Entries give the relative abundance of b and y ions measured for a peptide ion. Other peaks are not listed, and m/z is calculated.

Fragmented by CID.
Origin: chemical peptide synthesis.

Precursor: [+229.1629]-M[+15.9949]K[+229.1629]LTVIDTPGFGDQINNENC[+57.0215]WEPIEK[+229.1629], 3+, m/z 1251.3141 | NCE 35
[
376.276, 103 y1+
474.801, 69 b4++
505.318, 138 y2+
524.335, 69 b5++
638.391, 413 b7++
688.915, 103 b8++
715.455, 896 y4+
737.441, 69 b9++
765.952, 69 b10++
839.486, 103 b11++
844.498, 276 y5+
847.548, 34 b3+
925.510, 344 b13++
948.595, 34 b4+
951.964, 34 y13++
989.540, 172 b14++
1030.577, 241 y6+
1046.082, 172 b15++
1047.664, 172 b5+
1103.103, 138 b16++
1160.125, 103 b17++
1160.748, 276 b6+
1188.560, 896 y18++
1190.608, 172 y7+
1224.646, 620 b18++
1239.084, 34 y19++
1275.775, 379 b7+
1281.667, 103 b19++
1304.651, 241 y8+
1353.139, 103 y21++
1361.683, 172 b20++
1376.822, 413 b8+
1433.693, 103 y9+
1454.722, 207 b21++
1509.740, 34 y24++
1519.244, 999 b22++
1530.897, 69 b10+
1547.736, 172 y10+
1624.312, 172 b24++
1661.779, 276 y11+
1677.965, 103 b11+
1688.833, 241 b25++
1734.986, 34 b12+
1774.863, 69 y12+
1850.013, 69 b13+
1902.922, 172 y13+
]

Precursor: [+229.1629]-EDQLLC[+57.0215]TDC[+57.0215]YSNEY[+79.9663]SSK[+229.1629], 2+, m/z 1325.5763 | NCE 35
[
376.276, 30 y1+
463.308, 30 y2+
474.240, 420 b2+
550.340, 90 y3+
602.298, 260 b3+
715.382, 330 b4+
793.369, 120 y4+
828.466, 410 b5+
831.831, 20 y11++
922.412, 60 y5+
968.389, 30 y13++
988.497, 200 b6+
1036.455, 140 y6+
1088.960, 30 y15++
1089.545, 130 b7+
1123.487, 230 y7+
1146.474, 30 y16++
1204.572, 999 b8+
1286.550, 180 y8+
1364.602, 80 b9+
1446.581, 240 y9+
1527.666, 140 b10+
1561.608, 140 y10+
1614.698, 70 b11+
1662.656, 160 y11+
1728.741, 70 b12+
1822.686, 120 y12+
1857.783, 120 b13+
1935.770, 110 y13+
]

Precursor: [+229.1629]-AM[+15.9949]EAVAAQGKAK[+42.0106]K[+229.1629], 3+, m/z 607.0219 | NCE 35
[
373.260, 20 y4++
376.276, 70 y1+
401.771, 40 y5++
501.319, 50 y7++
536.837, 30 y8++
546.381, 140 y2+
577.285, 90 b3+
586.372, 999 y9++
601.824, 30 b10++
617.418, 70 y3+
637.342, 250 b11++
648.322, 20 b4+
722.395, 30 b12++
745.513, 60 y4+
747.391, 30 b5+
759.929, 320 y12++
802.535, 40 y5+
818.428, 40 b6+
889.465, 10 b7+
1017.524, 20 b8+
1074.545, 10 b9+
]